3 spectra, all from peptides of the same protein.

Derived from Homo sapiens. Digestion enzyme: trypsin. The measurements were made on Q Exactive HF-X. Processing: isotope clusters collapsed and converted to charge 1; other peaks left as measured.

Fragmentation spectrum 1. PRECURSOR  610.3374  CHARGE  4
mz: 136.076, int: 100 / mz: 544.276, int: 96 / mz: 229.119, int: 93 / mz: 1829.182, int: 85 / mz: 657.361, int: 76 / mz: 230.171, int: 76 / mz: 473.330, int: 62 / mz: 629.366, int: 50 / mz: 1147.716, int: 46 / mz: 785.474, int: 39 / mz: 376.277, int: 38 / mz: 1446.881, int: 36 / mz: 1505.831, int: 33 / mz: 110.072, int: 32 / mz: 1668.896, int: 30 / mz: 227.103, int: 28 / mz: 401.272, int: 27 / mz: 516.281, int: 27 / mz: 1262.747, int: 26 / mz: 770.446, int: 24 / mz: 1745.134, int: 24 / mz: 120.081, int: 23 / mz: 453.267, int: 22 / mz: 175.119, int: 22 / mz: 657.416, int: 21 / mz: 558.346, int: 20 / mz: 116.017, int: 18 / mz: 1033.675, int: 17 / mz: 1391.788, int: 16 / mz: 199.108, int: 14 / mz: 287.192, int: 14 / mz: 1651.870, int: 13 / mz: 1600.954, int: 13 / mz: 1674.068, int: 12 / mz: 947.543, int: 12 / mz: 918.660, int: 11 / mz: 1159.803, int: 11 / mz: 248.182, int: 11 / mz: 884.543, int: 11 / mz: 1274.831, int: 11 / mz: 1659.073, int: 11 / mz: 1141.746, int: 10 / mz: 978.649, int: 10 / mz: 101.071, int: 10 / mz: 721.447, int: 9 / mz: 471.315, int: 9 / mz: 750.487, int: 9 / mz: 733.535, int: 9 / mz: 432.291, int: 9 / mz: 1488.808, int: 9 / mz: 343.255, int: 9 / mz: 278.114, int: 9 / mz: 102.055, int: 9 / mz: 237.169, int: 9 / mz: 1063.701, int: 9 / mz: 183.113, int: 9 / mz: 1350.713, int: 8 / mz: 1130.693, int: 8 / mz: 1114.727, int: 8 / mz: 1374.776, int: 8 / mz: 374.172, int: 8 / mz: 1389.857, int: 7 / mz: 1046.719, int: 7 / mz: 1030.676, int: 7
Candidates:
1. (+229.16)-GPC(+57.02)IIYNEDNGIIK(+229.16)AFR (confidence 99%)
Marked peaks:
Imm-E: 102.055
Imm-F: 120.081
Imm-Y: 136.076
y(1): 175.119
tag ion: 230.171
b(1): 287.192
y(5)²⁺: 432.291
a(3): 516.281
b(3): 544.276
a(4): 629.366
b(4): 657.361
y(4): 750.487
b(5): 770.446
y(7): 1033.675
y(8)-NH3: 1130.693
y(8): 1147.716
y(9): 1262.747
y(10): 1391.788
y(11)-NH3: 1488.808
y(11): 1505.831
y(12)-NH3: 1651.870
y(12): 1668.896

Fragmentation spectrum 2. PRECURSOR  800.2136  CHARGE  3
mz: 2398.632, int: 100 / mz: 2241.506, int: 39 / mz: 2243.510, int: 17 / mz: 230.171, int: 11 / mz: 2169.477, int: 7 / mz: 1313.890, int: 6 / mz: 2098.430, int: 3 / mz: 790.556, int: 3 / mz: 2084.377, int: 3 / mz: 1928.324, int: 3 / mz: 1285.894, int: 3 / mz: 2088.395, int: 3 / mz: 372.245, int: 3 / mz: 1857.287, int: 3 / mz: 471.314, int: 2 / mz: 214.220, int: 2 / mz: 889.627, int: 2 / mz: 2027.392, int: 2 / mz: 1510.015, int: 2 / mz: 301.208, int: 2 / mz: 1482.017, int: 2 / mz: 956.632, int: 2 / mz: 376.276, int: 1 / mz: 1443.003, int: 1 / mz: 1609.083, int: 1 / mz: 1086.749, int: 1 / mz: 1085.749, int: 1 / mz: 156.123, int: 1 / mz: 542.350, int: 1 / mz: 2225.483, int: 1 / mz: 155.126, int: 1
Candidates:
1. (+229.16)-AAVAGK(+229.16)K(+229.16)PVVGK(+229.16)K(+229.16) (confidence 99%)
Marked peaks:
tag ion: 230.171
b(1): 301.208
b(2): 372.245
y(1): 376.276
b(3): 471.314
b(4): 542.350
y(3): 790.556
y(4): 889.627
b(6): 956.632
y(6): 1085.749
y(6) M+1: 1086.749
a(7): 1285.894
b(7): 1313.890
y(7): 1443.003
a(9): 1482.017
b(9): 1510.015
b(10): 1609.083
y(9): 1857.287
y(10): 1928.324
y(11): 2027.392
y(12): 2098.430
precursor: 2398.632

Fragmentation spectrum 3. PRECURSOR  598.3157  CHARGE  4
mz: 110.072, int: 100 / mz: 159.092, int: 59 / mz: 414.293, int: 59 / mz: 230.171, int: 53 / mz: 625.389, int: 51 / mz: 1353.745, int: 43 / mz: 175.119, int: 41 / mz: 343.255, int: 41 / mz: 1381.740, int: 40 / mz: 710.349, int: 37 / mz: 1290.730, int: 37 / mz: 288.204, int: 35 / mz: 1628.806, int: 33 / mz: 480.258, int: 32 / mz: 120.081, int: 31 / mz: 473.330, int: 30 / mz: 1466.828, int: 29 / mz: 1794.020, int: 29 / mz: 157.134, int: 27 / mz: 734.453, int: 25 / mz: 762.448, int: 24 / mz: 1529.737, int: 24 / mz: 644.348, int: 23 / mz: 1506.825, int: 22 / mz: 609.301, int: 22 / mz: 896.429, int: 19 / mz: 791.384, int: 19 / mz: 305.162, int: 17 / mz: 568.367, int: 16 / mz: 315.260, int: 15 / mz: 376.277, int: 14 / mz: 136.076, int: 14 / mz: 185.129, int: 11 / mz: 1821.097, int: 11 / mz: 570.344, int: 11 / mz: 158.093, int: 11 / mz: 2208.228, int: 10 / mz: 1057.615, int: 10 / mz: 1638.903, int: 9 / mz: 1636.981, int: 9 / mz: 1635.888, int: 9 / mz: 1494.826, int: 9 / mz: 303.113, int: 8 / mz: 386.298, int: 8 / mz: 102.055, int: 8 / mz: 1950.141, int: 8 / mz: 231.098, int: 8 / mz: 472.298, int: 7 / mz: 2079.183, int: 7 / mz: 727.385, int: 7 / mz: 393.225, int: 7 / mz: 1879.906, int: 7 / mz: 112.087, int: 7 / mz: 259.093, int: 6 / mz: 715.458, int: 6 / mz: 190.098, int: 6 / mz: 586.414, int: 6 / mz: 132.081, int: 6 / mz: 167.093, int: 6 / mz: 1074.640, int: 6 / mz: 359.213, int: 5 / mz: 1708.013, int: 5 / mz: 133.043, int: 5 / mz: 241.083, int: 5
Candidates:
1. (+229.16)-LAPGGHVGRFC(+57.02)IWTESAFR (confidence 99%)
Marked peaks:
Imm-E: 102.055
Imm-H: 110.072
Imm-R-NH3: 112.087
Imm-F: 120.081
Imm-C(cam): 133.043
y(1)-NH3: 158.093
Imm-W: 159.092
y(1): 175.119
tag ion: 230.171
internal TE: 231.098
y(2)-NH3: 305.162
a(1): 315.260
b(1): 343.255
a(2): 386.298
y(3): 393.225
b(2): 414.293
y(4): 480.258
b(4): 568.367
y(5): 609.301
b(5): 625.389
y(6): 710.349
a(6): 734.453
b(6): 762.448
y(7): 896.429
b(9)-NH3: 1057.615
b(9): 1074.640
a(11): 1353.745
b(11): 1381.740
a(12): 1466.828
b(12): 1494.826
y(12): 1529.737
y(13): 1628.806
y(16): 1879.906

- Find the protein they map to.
  Large ribosomal subunit protein uL4 (RPL4, P36578).

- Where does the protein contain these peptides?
  GPCIIYNEDNGIIKAFR (206-222), LAPGGHVGRFCIWTESAFR (240-258), AAVAGKKPVVGKK (369-381).

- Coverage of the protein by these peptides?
  49 of 427 residues, which is 11%.